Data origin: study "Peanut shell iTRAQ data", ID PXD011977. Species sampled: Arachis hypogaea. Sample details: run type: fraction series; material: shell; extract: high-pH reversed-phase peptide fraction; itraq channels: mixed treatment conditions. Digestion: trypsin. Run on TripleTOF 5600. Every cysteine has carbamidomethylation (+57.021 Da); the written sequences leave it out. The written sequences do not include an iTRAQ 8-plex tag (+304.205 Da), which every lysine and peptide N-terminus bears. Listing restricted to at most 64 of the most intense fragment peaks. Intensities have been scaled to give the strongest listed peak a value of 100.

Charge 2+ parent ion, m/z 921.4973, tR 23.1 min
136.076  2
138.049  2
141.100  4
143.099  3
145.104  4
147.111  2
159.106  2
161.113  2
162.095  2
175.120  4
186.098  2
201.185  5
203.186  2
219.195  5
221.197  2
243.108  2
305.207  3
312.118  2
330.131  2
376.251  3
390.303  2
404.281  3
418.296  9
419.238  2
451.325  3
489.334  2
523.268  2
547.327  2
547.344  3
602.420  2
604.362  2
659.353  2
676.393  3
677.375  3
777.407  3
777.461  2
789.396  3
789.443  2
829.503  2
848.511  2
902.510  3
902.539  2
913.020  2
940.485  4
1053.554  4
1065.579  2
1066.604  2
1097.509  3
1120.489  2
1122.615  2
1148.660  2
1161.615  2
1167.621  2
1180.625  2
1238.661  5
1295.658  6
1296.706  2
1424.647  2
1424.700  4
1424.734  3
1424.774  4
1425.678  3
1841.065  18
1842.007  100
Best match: LEGGQLYTPAYVAR 0.99
Modifications: only the fixed ones
Elemental formula: C77[13C]7H132N21[15N]O24
Matched intensity: 53%
Cleavages seen: 7 of 13
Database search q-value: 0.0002
Observed mass: 1840.980 Da
Interpreted peaks:
* 136.076 = immonium Y
* 175.120 = y(1)
* 390.303 = a(1)
* 418.296 = b(1)
* 547.344 = b(2)
* 604.362 = b(3)
* 659.353 = y(6)-NH3
* 789.443 = b(5)
* 902.539 = b(6)
* 940.485 = y(8)
* 1053.554 = y(9)
* 1065.579 = b(7)
* 1238.661 = y(11)
* 1295.658 = y(12)
* 1424.700 = y(13)
* 1842.007 = prec